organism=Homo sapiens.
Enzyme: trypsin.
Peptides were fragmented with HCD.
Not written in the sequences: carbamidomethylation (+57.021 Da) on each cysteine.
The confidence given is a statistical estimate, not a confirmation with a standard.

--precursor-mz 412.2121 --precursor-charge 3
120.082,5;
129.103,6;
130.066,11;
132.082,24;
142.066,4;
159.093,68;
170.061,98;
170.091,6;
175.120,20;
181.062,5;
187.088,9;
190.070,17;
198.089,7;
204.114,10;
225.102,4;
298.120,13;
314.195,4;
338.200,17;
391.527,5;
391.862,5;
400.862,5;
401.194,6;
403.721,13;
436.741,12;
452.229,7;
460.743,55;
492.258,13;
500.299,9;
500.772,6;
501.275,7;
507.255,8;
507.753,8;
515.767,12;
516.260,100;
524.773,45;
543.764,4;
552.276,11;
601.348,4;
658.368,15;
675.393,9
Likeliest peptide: WQNMGTSVRR (0.99)
Mods: none; Molecular formula: C51H83N19O15S; Theoretical neutral mass: 1233.6037 Da; Intensity explained: 58%
Fragment ions: 175.12 is y1 | 675.39 is y6 | 338.20 is y6 2+ | 403.72 is y7 2+ | 460.74 is y8 2+ | 524.77 is y9 2+ | 314.20 is y2-NH3 | 500.30 is y4-NH3 | 601.35 is y5-NH3 | 658.37 is y6-NH3 | 452.23 is y8-NH3 2+ | 515.77 is y9-H2O 2+ | 516.26 is y9-NH3 2+ | 298.12 is b2-NH3 | 401.19 is a3 | 159.09 is W immonium